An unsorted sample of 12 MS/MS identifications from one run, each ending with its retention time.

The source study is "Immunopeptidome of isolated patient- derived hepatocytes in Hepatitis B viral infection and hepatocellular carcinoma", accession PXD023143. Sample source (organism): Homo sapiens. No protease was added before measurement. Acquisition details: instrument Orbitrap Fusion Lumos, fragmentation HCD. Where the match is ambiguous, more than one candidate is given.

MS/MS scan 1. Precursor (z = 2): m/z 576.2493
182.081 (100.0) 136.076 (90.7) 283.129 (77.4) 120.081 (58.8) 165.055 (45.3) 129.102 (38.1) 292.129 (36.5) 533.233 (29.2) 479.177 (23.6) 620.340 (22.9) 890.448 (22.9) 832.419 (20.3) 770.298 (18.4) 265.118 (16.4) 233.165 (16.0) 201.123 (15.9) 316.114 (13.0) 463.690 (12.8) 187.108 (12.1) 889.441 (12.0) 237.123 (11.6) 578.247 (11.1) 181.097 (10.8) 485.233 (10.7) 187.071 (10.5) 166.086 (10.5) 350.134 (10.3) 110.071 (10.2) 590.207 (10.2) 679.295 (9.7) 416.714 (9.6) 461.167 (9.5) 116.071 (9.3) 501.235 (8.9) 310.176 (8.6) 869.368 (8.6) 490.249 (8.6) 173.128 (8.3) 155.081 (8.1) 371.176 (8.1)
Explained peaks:
182.081 y1
136.076 immonium Y
283.129 y2
292.129 b2
479.177 internal-YGEE
770.298 b6
265.118 y2-H2O
201.123 internal-VT
316.114 internal-GEE
187.071 internal-GE
350.134 internal-YGE
679.295 y6-H2O
869.368 b7
173.128 internal-VT-CO
Interpretation: YQYGEEVTY
Probability: 99%
Eluted at 55.6 min

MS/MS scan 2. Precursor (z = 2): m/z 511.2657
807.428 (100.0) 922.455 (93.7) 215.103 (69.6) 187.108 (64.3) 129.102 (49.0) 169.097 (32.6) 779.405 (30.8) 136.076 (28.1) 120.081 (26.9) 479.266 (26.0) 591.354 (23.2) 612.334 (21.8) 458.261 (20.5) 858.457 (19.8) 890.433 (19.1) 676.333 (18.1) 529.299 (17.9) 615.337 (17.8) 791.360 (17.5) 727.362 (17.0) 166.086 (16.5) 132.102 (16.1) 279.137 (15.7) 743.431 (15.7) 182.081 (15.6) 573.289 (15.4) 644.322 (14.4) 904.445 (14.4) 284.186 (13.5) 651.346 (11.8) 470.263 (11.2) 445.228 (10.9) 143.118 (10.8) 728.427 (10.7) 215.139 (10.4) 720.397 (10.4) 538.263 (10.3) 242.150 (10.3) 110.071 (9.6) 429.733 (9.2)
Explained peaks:
807.428 y7
922.455 y8
215.103 b2
187.108 a2
479.266 p-CH4SO++
591.354 y5
458.261 internal-SEKL
858.457 y8-CH4SO
890.433 b8
132.102 y1
279.137 y2
743.431 y7-CH4SO
904.445 y8-H2O
215.139 y2-CH4SO
720.397 y6
Interpretation: VDSEKLAM[Oxidation]L
Probability: 99%
Eluted at 50.1 min

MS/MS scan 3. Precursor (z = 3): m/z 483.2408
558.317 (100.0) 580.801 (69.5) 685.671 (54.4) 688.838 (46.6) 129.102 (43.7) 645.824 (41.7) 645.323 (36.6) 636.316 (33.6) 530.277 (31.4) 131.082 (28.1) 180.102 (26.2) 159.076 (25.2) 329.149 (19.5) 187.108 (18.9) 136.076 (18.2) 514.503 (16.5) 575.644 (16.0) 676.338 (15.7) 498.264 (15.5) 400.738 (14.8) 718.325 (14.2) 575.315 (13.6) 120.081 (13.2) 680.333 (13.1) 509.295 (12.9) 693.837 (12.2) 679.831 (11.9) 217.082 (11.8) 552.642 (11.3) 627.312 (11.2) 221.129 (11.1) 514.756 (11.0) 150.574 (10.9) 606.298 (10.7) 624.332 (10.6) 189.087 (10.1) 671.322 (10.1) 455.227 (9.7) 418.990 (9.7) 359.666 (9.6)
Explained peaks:
580.801 y10++
688.838 y12++
645.824 y11++ isotope
645.323 y11++
636.316 y11-H2O++
530.277 y9++
131.082 a2
159.076 b2
329.149 y2
136.076 immonium Y
400.738 y6++
120.081 immonium F
680.333 y12-H2O++ isotope
679.831 y12-H2O++
217.082 internal-SE
189.087 internal-SE-CO
Interpretation: ASETGSDSKKKYF
Probability: 99%
Eluted at 27.4 min

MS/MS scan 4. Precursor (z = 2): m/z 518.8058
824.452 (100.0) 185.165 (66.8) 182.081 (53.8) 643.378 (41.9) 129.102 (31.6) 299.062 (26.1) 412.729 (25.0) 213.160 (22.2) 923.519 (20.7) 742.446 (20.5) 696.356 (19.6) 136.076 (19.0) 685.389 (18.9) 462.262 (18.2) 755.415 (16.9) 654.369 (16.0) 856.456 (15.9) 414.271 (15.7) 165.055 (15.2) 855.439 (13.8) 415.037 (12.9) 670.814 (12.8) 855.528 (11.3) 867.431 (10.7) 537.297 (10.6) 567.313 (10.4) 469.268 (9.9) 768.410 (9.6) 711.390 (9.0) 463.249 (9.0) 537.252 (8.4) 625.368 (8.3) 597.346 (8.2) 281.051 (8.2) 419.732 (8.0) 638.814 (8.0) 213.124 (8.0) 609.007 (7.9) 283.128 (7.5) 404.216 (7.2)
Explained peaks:
824.452 y7
185.165 a2
182.081 y1
412.729 y7++
213.160 b2
923.519 y8
696.356 y6
136.076 immonium Y
462.262 y8++
855.528 b8
567.313 y5
404.216 y7-NH3++
Interpretation: IVKEKGTVY
Probability: 99%
Apparently also in the isolation window: AQRIQNGSY/2 at m/z 518.76, with b5 597.346, b6 711.390, b7 768.410, b8 855.439
Eluted at 27.7 min

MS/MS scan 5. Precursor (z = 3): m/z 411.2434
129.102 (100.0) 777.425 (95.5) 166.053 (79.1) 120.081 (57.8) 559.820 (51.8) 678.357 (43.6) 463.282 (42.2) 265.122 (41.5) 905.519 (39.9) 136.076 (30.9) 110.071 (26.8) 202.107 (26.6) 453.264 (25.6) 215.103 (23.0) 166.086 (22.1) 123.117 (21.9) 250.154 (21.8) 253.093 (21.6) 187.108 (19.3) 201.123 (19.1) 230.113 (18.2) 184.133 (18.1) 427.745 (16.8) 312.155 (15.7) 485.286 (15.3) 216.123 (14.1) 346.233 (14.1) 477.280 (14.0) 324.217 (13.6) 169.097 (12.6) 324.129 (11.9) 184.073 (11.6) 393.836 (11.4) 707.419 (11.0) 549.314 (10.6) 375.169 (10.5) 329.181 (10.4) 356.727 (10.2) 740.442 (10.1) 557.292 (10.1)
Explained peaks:
777.425 y6
120.081 immonium F
559.820 y10++
678.357 y5
905.519 y7
453.264 y7++
166.086 y1
549.314 y4
Interpretation: LGGVKVERQVF
Probability: 99%
Eluted at 48.7 min

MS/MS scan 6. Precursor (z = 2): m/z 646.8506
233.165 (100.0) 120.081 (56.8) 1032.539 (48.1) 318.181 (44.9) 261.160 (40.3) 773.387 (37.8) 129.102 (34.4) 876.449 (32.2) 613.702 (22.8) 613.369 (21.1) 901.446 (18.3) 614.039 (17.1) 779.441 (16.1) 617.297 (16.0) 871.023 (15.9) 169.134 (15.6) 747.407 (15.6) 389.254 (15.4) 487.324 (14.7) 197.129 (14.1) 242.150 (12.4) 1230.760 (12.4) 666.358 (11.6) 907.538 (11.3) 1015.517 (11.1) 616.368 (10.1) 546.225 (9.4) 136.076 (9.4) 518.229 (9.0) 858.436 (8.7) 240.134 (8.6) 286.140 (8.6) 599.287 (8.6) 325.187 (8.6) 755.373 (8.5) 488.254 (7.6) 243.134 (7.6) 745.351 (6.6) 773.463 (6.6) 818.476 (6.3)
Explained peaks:
233.165 a2
120.081 immonium F
1032.539 y9
318.181 b3
261.160 b2
876.449 y7
747.407 y6
487.324 y4
242.150 y2-H2O
616.368 y5
518.229 internal-EMEK
858.436 y7-H2O
286.140 internal-GVE
488.254 internal-MEKV
243.134 y2-NH3
Interpretation: FLGVEMEKVQL
Probability: 99%
Apparently also in the isolation window: VPPVQVSPLIKLGRYSAL/3 at m/z 646.39, with b2 197.129, y6 666.358, y7 779.441, y8 907.538, y11 1230.760
Eluted at 77.4 min

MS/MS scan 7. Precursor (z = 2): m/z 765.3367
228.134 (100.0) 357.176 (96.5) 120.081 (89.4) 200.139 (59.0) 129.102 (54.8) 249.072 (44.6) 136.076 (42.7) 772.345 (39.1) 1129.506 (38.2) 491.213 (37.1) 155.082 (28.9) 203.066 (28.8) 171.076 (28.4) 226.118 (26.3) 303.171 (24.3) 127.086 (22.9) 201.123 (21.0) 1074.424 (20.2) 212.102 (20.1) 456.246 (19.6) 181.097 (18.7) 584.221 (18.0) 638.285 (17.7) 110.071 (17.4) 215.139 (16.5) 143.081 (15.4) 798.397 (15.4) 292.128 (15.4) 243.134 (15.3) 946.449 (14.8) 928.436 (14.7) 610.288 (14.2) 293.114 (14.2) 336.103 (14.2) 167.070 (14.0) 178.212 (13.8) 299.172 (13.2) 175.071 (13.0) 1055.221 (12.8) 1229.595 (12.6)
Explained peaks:
228.134 b2
357.176 b3
120.081 immonium F
200.139 a2
249.072 y2
136.076 immonium Y
491.213 internal-PTYE
203.066 internal-SD
1074.424 y9
456.246 b4
584.221 y5
638.285 internal-PTYEF
215.139 internal-LE-CO
243.134 internal-LE
946.449 b8
928.436 b8-H2O
293.114 internal-YE
336.103 y3
175.071 internal-SD-CO
Interpretation: NLEVPTYEFTSDD
Probability: 99%
Eluted at 73.6 min

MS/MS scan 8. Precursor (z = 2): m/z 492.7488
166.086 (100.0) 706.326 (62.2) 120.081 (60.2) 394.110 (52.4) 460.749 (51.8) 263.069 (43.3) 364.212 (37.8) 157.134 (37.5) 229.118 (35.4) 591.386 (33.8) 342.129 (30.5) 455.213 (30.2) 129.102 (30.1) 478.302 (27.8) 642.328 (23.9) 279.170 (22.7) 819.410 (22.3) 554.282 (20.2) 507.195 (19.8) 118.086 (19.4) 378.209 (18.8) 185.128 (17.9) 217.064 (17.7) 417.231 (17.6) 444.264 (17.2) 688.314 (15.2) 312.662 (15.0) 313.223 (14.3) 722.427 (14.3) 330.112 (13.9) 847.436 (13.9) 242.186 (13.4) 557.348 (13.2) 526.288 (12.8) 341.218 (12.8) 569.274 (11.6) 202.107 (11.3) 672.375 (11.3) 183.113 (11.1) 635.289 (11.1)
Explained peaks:
166.086 y1
706.326 b6
120.081 immonium F
394.110 b3
460.749 p-CH4SO++
263.069 b2
157.134 internal-AL-CO
591.386 y5
478.302 y4
642.328 b6-CH4SO
279.170 y2
819.410 b7
507.195 b4
185.128 internal-AL
444.264 internal-MLKA
688.314 b6-H2O
313.223 internal-LKA
722.427 y6
330.112 b3-CH4SO
242.186 internal-LK
635.289 b5
Interpretation: M[Oxidation]DMLKALF
Probability: 99%
Eluted at 78.0 min

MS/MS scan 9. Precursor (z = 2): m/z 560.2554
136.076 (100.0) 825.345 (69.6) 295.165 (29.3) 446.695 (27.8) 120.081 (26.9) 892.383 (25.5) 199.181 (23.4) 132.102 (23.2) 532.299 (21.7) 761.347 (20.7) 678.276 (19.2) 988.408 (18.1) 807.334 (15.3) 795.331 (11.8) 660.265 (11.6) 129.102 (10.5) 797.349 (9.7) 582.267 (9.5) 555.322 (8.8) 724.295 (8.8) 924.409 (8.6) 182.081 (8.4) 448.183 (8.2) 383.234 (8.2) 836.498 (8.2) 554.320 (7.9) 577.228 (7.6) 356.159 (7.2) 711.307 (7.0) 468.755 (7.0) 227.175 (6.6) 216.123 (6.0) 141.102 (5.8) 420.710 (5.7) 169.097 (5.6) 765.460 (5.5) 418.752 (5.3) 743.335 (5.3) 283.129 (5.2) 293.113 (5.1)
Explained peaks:
136.076 immonium Y
825.345 b7
295.165 y2
120.081 immonium F
132.102 y1
761.347 b7-CH4SO
678.276 b6
988.408 b8
807.334 b7-H2O
660.265 b6-H2O
797.349 a7
924.409 b8-CH4SO
577.228 b5
Interpretation: KAM[Oxidation]DDTFYL
Probability: 99%
Eluted at 62.7 min

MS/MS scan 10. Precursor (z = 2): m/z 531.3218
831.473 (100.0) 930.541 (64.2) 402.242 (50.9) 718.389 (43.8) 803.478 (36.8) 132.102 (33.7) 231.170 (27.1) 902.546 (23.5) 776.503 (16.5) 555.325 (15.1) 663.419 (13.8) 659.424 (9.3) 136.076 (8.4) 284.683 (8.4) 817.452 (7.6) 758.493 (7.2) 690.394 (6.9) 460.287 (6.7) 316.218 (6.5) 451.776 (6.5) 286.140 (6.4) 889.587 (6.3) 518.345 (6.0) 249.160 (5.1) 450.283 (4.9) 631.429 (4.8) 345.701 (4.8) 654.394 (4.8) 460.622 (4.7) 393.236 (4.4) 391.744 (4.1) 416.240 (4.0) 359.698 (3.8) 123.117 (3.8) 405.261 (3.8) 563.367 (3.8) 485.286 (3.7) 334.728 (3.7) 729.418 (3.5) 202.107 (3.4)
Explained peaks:
831.473 b7
930.541 b8
718.389 b6
803.478 a7
132.102 y1
231.170 y2
902.546 a8
776.503 y6
555.325 b5
663.419 y5
136.076 immonium Y
690.394 a6
286.140 b3
889.587 y7
416.240 b7++
359.698 b6++
Interpretation: GDLIRYIVL
Probability: 99%
Eluted at 83.8 min

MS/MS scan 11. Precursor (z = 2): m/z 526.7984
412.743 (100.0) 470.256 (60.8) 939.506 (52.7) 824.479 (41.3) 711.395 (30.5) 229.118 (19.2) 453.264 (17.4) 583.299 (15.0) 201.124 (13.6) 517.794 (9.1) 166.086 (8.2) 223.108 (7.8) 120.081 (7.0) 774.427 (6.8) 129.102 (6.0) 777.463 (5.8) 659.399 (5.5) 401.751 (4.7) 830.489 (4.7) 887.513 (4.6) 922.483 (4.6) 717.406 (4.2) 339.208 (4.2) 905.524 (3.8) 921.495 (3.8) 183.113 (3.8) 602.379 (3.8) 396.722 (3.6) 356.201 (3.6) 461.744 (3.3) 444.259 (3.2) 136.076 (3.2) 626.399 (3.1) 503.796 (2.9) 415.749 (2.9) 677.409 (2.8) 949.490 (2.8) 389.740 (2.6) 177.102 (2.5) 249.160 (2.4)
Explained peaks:
412.743 y7++
470.256 y8++
939.506 y8
824.479 y7
711.395 y6
229.118 b2
583.299 y5
201.124 a2
517.794 p-H2O++
166.086 y1
223.108 y2
120.081 immonium F
830.489 b7
887.513 b8
922.483 y8-NH3
921.495 y8-H2O
356.201 y6++
461.744 y8-NH3++
444.259 b8++
626.399 b5
415.749 b7++
Interpretation: IDLKRGFGF
Probability: 99%
Eluted at 64.0 min

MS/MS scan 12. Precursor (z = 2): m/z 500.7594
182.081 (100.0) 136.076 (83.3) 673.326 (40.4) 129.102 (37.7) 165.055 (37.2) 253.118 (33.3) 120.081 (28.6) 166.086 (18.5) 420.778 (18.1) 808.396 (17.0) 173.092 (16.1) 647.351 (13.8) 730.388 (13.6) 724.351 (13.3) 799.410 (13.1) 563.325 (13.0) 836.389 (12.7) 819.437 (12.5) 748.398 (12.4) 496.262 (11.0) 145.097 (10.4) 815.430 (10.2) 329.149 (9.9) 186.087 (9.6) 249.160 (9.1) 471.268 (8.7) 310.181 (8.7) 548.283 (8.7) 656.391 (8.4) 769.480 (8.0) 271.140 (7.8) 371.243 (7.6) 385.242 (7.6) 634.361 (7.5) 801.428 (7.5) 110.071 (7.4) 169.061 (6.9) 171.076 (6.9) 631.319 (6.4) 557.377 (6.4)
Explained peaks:
182.081 y1
136.076 immonium Y
253.118 y2
120.081 immonium F
173.092 internal-TA
647.351 b6
730.388 b7-H2O
819.437 b8
748.398 b7
145.097 internal-TA-CO
815.430 y7
186.087 b2
548.283 b5
801.428 b8-H2O
169.061 b2-NH3
Interpretation: GQKFSVTAY
Probability: 99%
Eluted at 49.3 min